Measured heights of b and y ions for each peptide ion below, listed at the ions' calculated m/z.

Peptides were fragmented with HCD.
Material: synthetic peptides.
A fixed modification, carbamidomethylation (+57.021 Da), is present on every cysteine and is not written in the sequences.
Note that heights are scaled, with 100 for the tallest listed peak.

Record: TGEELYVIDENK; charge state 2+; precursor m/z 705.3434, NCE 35
147.113 24 y1
159.076 98 b2
261.156 71 y2
288.119 89 b3
390.198 40 y3
417.162 64 b4
505.225 86 y4
530.246 15 b5
618.309 89 y5
693.309 6 b6
717.378 75 y6
792.377 4 b7
880.441 100 y7
993.525 30 y8
1122.568 20 y9
1308.632 5 y11

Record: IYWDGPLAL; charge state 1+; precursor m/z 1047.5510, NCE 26
277.155 11 b2
316.223 4 y3
413.276 52 y4
470.297 53 y5
578.261 16 b4
585.324 25 y6
635.282 17 b5
732.335 16 b6
771.404 60 y7
845.419 37 b7
916.456 100 b8
934.467 7 y8

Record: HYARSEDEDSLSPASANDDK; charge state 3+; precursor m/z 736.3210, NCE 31
147.113 22 y1
262.140 6 y2
409.188 43 y8++
452.704 17 y9++
491.210 12 y4
494.710 5 b8++
552.223 9 b9++
562.247 9 y5
595.739 8 b10++
615.300 7 b5
649.279 27 y6
720.316 25 y7
744.323 8 b13++
817.369 100 y8
858.877 7 b16++
859.369 18 b7
904.401 54 y9
988.412 9 b8
1017.485 10 y10
1103.439 14 b9
1190.471 21 b10
1303.555 6 b11
1390.587 6 b12